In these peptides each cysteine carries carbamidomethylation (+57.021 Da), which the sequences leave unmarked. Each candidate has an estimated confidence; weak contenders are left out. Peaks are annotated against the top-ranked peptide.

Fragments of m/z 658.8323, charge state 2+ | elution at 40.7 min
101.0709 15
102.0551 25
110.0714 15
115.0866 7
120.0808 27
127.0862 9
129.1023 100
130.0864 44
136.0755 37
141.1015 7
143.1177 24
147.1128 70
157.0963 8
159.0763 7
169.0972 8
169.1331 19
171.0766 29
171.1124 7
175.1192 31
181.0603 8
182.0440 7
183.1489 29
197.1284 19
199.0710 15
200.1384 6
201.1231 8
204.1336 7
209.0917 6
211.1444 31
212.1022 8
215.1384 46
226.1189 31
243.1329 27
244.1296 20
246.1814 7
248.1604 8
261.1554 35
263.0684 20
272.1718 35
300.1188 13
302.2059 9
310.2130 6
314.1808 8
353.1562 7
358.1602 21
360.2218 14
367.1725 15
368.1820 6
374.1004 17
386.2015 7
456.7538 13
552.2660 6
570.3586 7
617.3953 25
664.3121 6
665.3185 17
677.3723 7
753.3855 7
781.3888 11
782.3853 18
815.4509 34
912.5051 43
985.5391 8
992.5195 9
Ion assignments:
147.1128	y1
248.1604	y2
815.4509	y7
912.5051	y8
456.7538	y8++
129.1023	y1-H2O
130.0864	y1-NH3
199.0710	b2-H2O
300.1188	b3-H2O
102.0551	a1
358.1602	int LDE
552.2660	int PPLDE
Best hit: ESTSPPLDELTK
ID confidence: high
Next best: nothing close
PTMs: none
Calculated mass: 1315.6507 Da
Bond coverage: 4 of 11
Protein match: Dehydrogenase E1 component domain-containing protein (PTTT1_LOCUS30475, A0A8J9T6E4)
Protein positions: 139-150
Order not fixed by the main ion series: E1-S4, P6-L10

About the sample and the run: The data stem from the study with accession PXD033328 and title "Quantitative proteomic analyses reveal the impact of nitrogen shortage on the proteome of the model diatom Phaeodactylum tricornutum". Organism of origin: Phaeodactylum tricornutum. Experimental condition: strain: Pt1 CCMP2561; material: cells; time: 7 days. Proteolytic enzyme: trypsin. Instrument = Q Exactive HF; fragmentation = HCD.